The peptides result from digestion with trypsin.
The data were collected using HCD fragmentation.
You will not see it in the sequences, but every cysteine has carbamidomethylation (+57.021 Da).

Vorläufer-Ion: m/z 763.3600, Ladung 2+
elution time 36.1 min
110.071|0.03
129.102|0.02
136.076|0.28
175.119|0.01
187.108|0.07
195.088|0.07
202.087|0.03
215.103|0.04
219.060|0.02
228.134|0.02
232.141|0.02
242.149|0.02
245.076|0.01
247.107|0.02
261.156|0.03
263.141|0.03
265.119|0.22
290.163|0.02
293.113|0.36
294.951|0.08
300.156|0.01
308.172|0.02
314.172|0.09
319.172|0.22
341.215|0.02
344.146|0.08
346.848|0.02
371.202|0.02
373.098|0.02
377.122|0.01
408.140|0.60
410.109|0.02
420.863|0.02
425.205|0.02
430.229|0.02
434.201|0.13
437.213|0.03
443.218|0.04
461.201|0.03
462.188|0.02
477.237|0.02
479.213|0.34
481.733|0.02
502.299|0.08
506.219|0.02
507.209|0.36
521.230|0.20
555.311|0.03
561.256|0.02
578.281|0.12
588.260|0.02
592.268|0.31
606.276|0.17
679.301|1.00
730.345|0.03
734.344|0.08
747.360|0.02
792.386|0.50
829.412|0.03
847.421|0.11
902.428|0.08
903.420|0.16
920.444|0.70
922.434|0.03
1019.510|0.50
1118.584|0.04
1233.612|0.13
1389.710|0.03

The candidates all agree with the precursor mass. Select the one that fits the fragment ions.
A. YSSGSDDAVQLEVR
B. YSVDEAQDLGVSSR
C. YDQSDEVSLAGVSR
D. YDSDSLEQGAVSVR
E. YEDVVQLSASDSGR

Answer: E

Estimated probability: 99%
Labelled peaks:
y1 175.119
y2 232.141
y3 319.172
y4 434.201
y5 521.230
y6 592.268
y7 679.301
y8 792.386
y9 920.444
y10 1019.510
y11 1118.584
y12 1233.612
b2 293.113
b3 408.140
b4 507.209
b5 606.276
b6 734.344
b7 847.421
y9-18 902.428
y9-17 903.420
b5-18 588.260
b7-18 829.412
a2 265.119
a4 479.213
a5 578.281
int. DV-28 187.108
int. DV 215.103
int. VQ 228.134
int. QL 242.149
int. ED 245.076
int. DVV 314.172
int. EDV 344.146
int. EDVV 443.218
imm(Y) 136.076